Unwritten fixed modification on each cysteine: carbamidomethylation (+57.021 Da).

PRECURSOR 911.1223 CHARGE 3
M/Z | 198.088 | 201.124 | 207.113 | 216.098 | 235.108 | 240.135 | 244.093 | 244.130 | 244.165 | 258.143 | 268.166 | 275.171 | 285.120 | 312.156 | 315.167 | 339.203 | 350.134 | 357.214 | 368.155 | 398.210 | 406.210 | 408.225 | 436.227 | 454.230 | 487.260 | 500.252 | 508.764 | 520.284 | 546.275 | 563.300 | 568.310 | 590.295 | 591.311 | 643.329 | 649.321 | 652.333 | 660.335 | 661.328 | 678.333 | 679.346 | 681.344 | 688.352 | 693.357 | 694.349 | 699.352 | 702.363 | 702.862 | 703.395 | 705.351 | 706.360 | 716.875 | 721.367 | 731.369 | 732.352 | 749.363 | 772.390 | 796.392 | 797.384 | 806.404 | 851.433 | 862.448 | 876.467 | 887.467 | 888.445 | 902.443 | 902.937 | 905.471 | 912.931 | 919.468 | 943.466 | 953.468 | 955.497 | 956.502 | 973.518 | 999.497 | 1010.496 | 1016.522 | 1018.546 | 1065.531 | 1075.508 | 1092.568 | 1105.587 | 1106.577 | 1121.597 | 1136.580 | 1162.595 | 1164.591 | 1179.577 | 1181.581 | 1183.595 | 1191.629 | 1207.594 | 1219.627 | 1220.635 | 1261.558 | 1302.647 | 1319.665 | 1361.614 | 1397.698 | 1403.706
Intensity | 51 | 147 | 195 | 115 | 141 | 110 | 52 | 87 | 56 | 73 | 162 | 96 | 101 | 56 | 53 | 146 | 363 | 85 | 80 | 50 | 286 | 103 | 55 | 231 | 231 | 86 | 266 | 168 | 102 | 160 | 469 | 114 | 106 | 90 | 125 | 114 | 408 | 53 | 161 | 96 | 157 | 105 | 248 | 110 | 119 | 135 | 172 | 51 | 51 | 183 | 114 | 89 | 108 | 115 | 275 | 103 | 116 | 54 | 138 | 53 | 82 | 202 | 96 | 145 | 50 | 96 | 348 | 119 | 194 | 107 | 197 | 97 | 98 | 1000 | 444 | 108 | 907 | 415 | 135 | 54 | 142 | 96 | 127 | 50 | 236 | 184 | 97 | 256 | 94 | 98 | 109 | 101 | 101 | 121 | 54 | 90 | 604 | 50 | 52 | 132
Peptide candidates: {"KDLYANTVLSGGTTMYPGIADR(+0.98)MQK": "tentative", "KDLYANTVLSGGTTMYPGIADRMQ(+0.98)K": "tentative"}
Too few site-determining ions to place the modification firmly.
Assigned peaks, taking the likeliest candidate: 198.09 int. NT-H2O; 201.12 int. TV; 207.11 int. YA-CO; 216.10 int. NT; 235.11 int. YA; 244.13 b2; 258.14 y2-NH3; 268.17 int. PGI; 275.17 y2; 315.17 int. NTV; 339.20 b3-H2O; 357.21 b3; 406.21 y3; 454.23 int. PGIAD; 500.25 y9-NH3 2+; 508.76 y9 2+; 520.28 b4; 546.28 y4-NH3; 563.30 y4; 590.30 y10 2+; 591.31 b5; 652.33 b13-NH3 2+; 678.33 y5; 702.36 b14-H2O 2+; 702.86 b14-NH3 2+; 705.35 b6; 749.36 y6; 806.40 b7; 862.45 y7; 887.47 b8-H2O; 888.45 b8-NH3; 902.44 y8-NH3; 905.47 b8; 919.47 y8; 999.50 y9-NH3; 1016.52 y9; 1018.55 b9; 1105.59 b10; 1162.60 b11; 1179.58 y10; 1191.63 a12; 1219.63 b12; 1220.64 b12 13C; 1302.65 b13-H2O; 1403.71 b14-H2O

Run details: Source species: Homo sapiens. The sample: material: colon mucosa biopsy (sigmoid); clinical group: ulcerative colitis (non-inflamed tissue); method: nanoLC C18, Q Exactive Plus, positive DDA, label-free. Proteins were subjected to digestion with trypsin. Ion dissociation was performed by HCD.